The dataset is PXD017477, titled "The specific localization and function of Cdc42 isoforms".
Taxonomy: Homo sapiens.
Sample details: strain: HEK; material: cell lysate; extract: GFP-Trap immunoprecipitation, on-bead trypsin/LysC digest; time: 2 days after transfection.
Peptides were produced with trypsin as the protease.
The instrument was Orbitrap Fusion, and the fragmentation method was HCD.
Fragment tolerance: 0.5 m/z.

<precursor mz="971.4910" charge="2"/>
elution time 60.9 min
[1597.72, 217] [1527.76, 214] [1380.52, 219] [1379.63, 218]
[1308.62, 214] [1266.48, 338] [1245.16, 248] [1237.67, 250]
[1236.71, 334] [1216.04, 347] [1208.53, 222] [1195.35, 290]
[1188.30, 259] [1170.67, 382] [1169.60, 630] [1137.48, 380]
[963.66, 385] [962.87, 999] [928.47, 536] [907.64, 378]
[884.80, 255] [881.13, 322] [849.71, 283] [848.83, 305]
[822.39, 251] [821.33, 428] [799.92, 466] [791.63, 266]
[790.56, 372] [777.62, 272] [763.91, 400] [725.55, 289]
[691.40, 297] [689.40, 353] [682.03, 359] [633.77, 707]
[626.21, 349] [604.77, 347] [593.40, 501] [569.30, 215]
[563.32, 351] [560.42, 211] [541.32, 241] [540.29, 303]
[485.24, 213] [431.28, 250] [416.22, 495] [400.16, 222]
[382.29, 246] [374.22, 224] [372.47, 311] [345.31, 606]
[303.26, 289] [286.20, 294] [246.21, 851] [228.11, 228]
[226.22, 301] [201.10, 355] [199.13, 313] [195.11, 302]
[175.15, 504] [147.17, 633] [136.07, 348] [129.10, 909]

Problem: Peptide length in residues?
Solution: 16 amino acid residues.

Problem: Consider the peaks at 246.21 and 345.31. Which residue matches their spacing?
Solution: Gap 99.10: valine (V), residue mass 99.07.

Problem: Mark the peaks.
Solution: 147.17 y1; 246.21 y2; 345.31 y3; 416.22 y4; 563.32 y5; 1236.71 y11; 1527.76 y13; 286.20 b2; 821.33 b6; 1137.48 b9; 569.30 b9^2; 1266.48 b10; 633.77 b10^2; 1379.63 b11; 1597.72 b13; 129.10 y1-18; 228.11 y2-18; 691.40 y12-18^2; 689.40 b5-17; 136.07 imm. Y; 822.39 b6 isotope; 1237.67 y11 isotope; 1380.52 b11 isotope

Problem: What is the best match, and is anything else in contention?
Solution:
#1 EREKYDNMAELFAVVK | firm